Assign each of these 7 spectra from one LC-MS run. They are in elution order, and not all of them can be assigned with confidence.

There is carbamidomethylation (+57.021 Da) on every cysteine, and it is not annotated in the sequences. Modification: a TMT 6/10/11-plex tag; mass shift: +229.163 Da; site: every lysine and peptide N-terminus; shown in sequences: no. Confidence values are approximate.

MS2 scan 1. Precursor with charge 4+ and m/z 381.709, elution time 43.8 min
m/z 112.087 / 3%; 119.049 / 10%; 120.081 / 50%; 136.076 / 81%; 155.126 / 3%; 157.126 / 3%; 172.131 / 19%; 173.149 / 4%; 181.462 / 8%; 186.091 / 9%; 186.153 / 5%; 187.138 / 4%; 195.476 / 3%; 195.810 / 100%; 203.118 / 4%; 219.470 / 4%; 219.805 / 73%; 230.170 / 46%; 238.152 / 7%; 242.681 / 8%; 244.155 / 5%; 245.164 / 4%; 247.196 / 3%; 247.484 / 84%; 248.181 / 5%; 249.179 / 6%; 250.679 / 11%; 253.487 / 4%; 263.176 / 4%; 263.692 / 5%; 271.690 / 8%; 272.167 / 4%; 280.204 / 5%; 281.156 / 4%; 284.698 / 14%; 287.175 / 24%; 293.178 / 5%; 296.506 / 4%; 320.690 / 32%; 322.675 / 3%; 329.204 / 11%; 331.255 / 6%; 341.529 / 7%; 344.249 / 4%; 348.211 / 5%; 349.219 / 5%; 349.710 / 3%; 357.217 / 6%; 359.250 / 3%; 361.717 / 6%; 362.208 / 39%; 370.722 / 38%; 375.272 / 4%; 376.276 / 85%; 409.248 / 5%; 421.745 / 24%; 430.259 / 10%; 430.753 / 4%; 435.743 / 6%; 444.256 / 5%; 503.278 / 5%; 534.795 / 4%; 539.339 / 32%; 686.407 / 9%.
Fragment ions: y1 (376.28), Y immonium (136.08), b3+++ (219.81), F immonium (120.08), tag ion (230.17), b4-H3PO4++ (370.72), y2 (539.34), b3-NH3++ (320.69), b3++ (329.20), y3 (686.41), b2+++ (181.46), b2++ (271.69), p-H3PO4++++ (357.22), b5-H3PO4++ (444.26), b2-NH3++ (263.18), R-NH3 immonium (112.09), y1-NH3 (359.25)
Potential peptides: {"RRDT[Phospho]FYK": "probable, 85%", "something else": "unlikely, 15%"}
Chemical formula: C60[13C]8H109N16[15N]2O19P | Matched intensity: 49% | Species: Homo sapiens

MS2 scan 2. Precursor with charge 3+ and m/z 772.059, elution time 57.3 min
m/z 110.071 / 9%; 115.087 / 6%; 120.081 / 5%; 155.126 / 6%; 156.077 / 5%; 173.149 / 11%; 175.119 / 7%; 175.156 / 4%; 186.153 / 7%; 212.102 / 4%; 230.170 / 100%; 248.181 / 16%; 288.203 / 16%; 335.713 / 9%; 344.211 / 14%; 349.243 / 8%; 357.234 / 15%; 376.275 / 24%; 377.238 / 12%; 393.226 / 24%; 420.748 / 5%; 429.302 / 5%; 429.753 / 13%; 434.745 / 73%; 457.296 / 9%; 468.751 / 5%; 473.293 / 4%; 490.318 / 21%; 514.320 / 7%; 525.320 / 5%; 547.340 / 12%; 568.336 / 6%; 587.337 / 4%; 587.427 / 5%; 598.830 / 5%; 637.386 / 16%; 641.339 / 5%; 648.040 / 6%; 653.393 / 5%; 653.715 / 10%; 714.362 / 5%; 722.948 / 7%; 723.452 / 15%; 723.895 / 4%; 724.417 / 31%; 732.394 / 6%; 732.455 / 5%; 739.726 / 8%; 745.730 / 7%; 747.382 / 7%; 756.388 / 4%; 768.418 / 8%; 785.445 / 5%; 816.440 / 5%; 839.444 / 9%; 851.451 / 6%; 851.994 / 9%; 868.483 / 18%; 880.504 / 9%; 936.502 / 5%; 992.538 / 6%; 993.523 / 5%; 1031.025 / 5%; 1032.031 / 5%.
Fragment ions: tag ion (230.17), b6-H3PO4++ (434.75), y4 (724.42), b5++ (393.23), y1 (376.28), y2 (490.32), b6-H3PO4 (868.48), y3 (637.39), b1 (344.21), b4++ (335.71), b2 (457.30), b5-NH3 (768.42), b3 (514.32), y7 (992.54), F immonium (120.08), b4-NH3 (653.39), a2 (429.30), b5 (785.45), b11-H3PO4++ (641.34), y2-NH3 (473.29), internal-PN (212.10)
Potential peptides: {"NIGRDT[Phospho]PTSAGPNSFNK": "confident, 99%"}
Chemical formula: C90[13C]8H159N26[15N]2O34P | Matched intensity: 55% | Species: Homo sapiens

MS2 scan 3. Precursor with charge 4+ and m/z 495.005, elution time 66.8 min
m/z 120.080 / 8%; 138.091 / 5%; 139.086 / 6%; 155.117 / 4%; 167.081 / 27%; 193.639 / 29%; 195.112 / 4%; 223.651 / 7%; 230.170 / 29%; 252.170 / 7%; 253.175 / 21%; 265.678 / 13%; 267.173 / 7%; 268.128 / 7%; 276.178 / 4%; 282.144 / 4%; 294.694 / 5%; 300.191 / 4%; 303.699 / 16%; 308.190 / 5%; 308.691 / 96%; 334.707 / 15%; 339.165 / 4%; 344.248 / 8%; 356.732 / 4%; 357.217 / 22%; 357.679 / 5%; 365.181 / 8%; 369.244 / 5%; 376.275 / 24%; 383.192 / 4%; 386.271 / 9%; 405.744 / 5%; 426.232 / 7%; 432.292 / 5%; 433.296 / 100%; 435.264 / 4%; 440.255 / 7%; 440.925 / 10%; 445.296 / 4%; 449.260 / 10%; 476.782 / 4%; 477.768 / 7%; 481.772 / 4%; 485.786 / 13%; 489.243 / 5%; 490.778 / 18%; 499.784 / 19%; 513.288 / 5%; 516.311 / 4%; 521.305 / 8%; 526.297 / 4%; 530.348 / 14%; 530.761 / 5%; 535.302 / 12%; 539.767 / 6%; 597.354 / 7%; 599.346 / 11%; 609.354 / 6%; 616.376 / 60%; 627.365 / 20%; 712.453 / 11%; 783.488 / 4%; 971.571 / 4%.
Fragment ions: y2 (433.30), b3-H3PO4++ (308.69), b3-H3PO4 (616.38), tag ion (230.17), b1++ (193.64), y1 (376.28), b4-H3PO4++ (357.22), b7-H3PO4++ (499.78), y3 (530.35), y3++ (265.68), b8-H3PO4++ (535.30), y5-H3PO4 (712.45), b6-H3PO4++ (449.26), b1 (386.27), F immonium (120.08), b2++ (267.17), b7-H2O++ (539.77), b5-H3PO4++ (405.74), b3++ (357.68), b6-H2O++ (489.24), y4-H3PO4++ (300.19), b2-NH3 (516.31), y5-H3PO4++ (356.73), internal-PPST (383.19), internal-PP (195.11), y6-H3PO4 (783.49), internal-PPS (282.14), y8-H3PO4 (971.57)
Potential peptides: {"RFT[Phospho]PPSTALS[Phospho]PGK": "confident, 99%"}
Chemical formula: C77[13C]8H141N19[15N]2O28P2 | Matched intensity: 63% | Species: Homo sapiens

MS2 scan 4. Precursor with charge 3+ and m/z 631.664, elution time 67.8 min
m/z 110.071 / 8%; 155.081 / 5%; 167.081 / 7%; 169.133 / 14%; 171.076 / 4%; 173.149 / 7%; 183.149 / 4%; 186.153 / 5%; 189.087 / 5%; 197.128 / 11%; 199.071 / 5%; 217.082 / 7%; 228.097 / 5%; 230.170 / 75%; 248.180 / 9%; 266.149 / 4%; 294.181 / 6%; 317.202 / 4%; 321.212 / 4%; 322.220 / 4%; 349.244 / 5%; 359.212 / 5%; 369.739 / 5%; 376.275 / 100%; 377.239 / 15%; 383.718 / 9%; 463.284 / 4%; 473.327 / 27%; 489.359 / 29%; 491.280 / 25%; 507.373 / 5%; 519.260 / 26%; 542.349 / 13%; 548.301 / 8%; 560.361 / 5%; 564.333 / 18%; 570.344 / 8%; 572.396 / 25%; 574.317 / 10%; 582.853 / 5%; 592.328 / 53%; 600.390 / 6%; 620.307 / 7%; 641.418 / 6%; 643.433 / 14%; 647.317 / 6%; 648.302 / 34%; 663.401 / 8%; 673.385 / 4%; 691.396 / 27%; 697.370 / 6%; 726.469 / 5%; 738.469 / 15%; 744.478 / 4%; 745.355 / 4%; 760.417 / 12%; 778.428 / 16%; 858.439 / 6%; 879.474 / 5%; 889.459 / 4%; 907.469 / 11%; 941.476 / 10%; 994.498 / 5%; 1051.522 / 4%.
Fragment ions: y1 (376.28), tag ion (230.17), b3 (592.33), y2 (489.36), b4 (691.40), y3-H3PO4 (572.40), b2 (491.28), a3 (564.33), b5 (778.43), b1 (377.24), y4-H3PO4 (643.43), b5-H2O (760.42), b6 (907.47), b3-H2O (574.32), a4 (663.40), internal-SE (217.08), b7 (994.50), a6 (879.47), internal-SE-H2O (199.07), internal-SE-CO (189.09), a1 (349.24), y4-H3PO4++ (322.22), b6-H2O (889.46), a2 (463.28), y5-H3PO4 (744.48), b4-H2O (673.39), b8 (1051.52)
Potential peptides: {"FNTVSESGTAT[Phospho]LK": "confident, 98%"}
Chemical formula: C74[13C]8H136N17[15N]2O29P | Matched intensity: 61% | Species: Homo sapiens

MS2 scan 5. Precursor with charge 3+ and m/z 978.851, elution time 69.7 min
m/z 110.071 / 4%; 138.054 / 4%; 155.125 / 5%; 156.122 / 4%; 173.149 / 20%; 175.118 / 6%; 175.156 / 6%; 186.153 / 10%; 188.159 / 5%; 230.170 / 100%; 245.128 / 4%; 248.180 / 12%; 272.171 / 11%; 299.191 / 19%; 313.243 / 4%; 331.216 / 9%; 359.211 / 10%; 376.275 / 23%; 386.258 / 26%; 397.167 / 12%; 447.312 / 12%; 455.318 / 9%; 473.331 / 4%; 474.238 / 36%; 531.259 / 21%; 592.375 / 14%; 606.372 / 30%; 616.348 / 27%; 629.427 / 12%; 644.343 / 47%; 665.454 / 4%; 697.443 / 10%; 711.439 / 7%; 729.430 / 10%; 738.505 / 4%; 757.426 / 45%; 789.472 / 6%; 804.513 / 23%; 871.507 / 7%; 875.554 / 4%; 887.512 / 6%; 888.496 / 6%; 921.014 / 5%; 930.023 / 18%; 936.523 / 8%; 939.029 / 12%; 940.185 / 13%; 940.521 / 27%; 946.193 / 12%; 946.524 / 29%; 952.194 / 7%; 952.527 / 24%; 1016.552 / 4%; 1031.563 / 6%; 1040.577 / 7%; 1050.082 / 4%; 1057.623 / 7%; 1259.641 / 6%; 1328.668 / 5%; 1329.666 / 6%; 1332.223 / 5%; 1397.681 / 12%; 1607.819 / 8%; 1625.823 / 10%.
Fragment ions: tag ion (230.17), b4 (644.34), b5 (757.43), b2 (474.24), b7++ (606.37), p-H3PO4+++ M+1 (946.52), a4 (616.35), b3 (531.26), p-H3PO4+++ (946.19), y3 (629.43), y2 (272.17), y13-H3PO4 (1625.82), b1 (359.21), a5 (729.43), a1 (331.22), y15-H3PO4++ (1040.58), b9++ (711.44), y5 (887.51), y1 (175.12), y10-H3PO4 M+1 (1329.67), y9 (1259.64), b11-H3PO4++ (789.47), y10-H3PO4 (1328.67), internal-LPKP (665.45), y6 (1016.55)
Potential peptides: {"EDGLLPKPLSS[Phospho]GGEEEEKPR": "probable, 90%", "EDGLLPKPLS[Phospho]SGGEEEEKPR": "unlikely, 10%"}
The site of the modification is ambiguous.
Chemical formula: C116[13C]12H212N28[15N]3O44P | Matched intensity: 53% | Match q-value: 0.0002 | Species: Homo sapiens

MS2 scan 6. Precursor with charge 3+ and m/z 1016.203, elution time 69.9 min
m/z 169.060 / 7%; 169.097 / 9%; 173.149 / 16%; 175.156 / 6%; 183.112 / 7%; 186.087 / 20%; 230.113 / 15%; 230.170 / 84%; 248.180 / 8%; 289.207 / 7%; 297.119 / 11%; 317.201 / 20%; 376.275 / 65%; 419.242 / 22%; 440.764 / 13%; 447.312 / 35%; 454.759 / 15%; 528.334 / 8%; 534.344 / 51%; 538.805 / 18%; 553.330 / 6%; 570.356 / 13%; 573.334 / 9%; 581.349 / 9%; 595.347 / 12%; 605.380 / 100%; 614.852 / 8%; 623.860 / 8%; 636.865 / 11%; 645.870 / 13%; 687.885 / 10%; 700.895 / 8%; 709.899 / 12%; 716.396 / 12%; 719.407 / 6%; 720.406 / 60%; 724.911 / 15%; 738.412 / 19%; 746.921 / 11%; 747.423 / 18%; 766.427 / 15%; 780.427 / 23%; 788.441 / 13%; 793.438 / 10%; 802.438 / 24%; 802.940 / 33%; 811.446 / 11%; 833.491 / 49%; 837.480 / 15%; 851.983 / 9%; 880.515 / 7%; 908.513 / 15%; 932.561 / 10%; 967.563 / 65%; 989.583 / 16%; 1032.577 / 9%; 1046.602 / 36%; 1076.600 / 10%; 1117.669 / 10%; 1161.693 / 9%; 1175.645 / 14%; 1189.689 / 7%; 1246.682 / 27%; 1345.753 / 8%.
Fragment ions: y4 (605.38), tag ion (230.17), y1 (376.28), y5 (720.41), y3 (534.34), y6 (833.49), y9 (1046.60), y2 (447.31), b14-H3PO4++ M+1 (802.94), y11 (1246.68), b14-H3PO4++ (802.44), b6-H3PO4++ (419.24), internal-QG (186.09), b1 (317.20), b13-H3PO4++ (738.41), b9-H3PO4++ (538.81), y8 (989.58), b6-H3PO4 (837.48), b7-H3PO4++ (454.76), internal-TQ (230.11), b7-H3PO4 (908.51), y10 (1175.65), b3 (570.36), b11-H3PO4++ (645.87), b12-H3PO4++ (709.90), b10-H3PO4++ (595.35), y7 (932.56), b9-H3PO4 (1076.60), internal-AP (169.10), y12 (1345.75), a1 (289.21), b10-H3PO4 (1189.69), b3-NH3 (553.33)
Potential peptides: {"SPRPTS[Phospho]APAITQGQVAEGGVLDASAK": "likely, 75%", "SPRPT[Phospho]SAPAITQGQVAEGGVLDASAK": "unlikely, 20%"}
The site of the modification is ambiguous.
Species: Homo sapiens

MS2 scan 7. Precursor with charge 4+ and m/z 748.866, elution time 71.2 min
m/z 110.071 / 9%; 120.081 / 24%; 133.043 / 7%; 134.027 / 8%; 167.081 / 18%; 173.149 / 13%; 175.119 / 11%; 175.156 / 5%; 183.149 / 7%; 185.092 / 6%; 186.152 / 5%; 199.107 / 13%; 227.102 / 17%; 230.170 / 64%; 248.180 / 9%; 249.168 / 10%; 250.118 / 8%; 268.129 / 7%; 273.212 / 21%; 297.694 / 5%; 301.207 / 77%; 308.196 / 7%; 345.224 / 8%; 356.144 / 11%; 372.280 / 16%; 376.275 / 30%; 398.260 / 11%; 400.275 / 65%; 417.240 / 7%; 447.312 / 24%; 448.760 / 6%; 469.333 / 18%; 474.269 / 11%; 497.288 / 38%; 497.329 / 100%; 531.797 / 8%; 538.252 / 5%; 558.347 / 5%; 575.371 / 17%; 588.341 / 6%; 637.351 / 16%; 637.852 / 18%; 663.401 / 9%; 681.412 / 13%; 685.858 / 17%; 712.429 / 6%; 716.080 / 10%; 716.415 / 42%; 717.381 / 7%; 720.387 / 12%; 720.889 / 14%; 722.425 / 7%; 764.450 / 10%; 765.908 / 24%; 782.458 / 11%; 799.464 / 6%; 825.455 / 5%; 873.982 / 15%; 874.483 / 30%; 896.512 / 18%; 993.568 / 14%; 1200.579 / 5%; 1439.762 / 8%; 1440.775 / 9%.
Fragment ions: b3 (497.33), b1 (301.21), tag ion (230.17), y7++ (497.29), y1 (376.28), y12-H3PO4++ (765.91), F immonium (120.08), y2 (447.31), a1 (273.21), a3 (469.33), y6 (896.51), internal-PS-H2O (167.08), y3 (575.37), internal-PE (227.10), y7 (993.57), internal-PE-CO (199.11), b5 (681.41), internal-PEE (356.14), b6 (782.46), b2 (398.26), b6-H2O (764.45), b5-H2O (663.40), H immonium (110.07), y8-H3PO4++ (531.80), y11-H3PO4++ (717.38), C(cam) immonium (133.04), y9-H3PO4++ (588.34), y6++ (448.76), y4 (712.43), internal-PS (185.09), y5 (799.46), y3-NH3 (558.35)
Potential peptides: {"APVPSTCSSTFPEELS[Phospho]PPSHQAK": "confident, 99%"}
Chemical formula: C122[13C]8H205N30[15N]2O44PS | Matched intensity: 61% | Species: Homo sapiens

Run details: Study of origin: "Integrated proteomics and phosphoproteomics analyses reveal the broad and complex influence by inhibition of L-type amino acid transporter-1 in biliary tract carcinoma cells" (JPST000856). The biological material was derived from Homo sapiens. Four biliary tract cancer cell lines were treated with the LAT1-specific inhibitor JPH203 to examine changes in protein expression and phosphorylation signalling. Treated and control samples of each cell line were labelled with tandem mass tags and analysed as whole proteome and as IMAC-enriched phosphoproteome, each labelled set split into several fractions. Sample details: strain: HuCCT1; material: biliary tract cancer cells; extract: IMAC phosphopeptide enrichment. Protease: trypsin. Instrument for these spectra: Q Exactive.